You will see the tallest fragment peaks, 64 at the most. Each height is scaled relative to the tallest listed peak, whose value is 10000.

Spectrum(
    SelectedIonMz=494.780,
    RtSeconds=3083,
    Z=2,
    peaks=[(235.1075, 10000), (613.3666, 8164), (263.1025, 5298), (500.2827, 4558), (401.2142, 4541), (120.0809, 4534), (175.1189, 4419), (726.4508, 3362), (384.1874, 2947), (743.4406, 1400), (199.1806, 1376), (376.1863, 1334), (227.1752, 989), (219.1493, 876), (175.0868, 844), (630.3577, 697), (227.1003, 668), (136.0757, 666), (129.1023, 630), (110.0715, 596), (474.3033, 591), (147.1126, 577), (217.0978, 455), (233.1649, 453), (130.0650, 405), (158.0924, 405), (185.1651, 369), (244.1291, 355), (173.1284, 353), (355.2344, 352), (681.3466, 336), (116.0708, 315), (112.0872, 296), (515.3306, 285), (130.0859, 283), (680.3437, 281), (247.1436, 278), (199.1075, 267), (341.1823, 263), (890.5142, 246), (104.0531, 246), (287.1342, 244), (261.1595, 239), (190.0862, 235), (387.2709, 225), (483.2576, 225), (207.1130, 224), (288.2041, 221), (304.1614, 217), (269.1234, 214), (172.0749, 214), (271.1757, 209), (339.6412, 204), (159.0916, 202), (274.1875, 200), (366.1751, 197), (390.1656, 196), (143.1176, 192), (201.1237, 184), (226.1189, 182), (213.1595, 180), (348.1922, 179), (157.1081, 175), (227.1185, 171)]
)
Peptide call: DFILVPER
Confidence in the match: 99%
Alternative assignments: none
Calculated mass: 987.5389 Da; Explained intensity: 79%; Backbone bonds with an ion: 6 of 7; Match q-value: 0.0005; From protein: Tripeptidyl-peptidase 2 (TppII, Q9V6K1); Protein positions: 773-780
Assigned peaks: 175.1189 -> y1, 304.1614 -> y2, 401.2142 -> y3, 500.2827 -> y4, 613.3666 -> y5, 726.4508 -> y6, 263.1025 -> b2, 376.1863 -> b3, 157.1081 -> y1-H2O, 158.0924 -> y1-NH3, 287.1342 -> y2-NH3, 384.1874 -> y3-NH3, 483.2576 -> y4-NH3, 235.1075 -> a2, 348.1922 -> a3, 185.1651 -> int(LV-CO), 199.1075 -> int(PE-CO), 199.1806 -> int(IL-CO), 213.1595 -> int(LV), 227.1003 -> int(PE), 227.1752 -> int(IL), 233.1649 -> int(FI-CO), 261.1595 -> int(FI), 112.0872 -> immonium R-NH3, 120.0809 -> immonium F

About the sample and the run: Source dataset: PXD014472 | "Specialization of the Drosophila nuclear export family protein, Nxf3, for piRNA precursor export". The origin of the sample is Drosophila melanogaster. The sample: strain: w1118; material: ovary; genotype: wild type (control); time: 3-5 days old; treatment: Nxf3 immunoprecipitation; extract: anti-Nxf3 immunoprecipitate, on-bead trypsin digest. Peptides were generated by digestion with trypsin. Acquisition details: instrument Q Exactive HF, fragmentation HCD.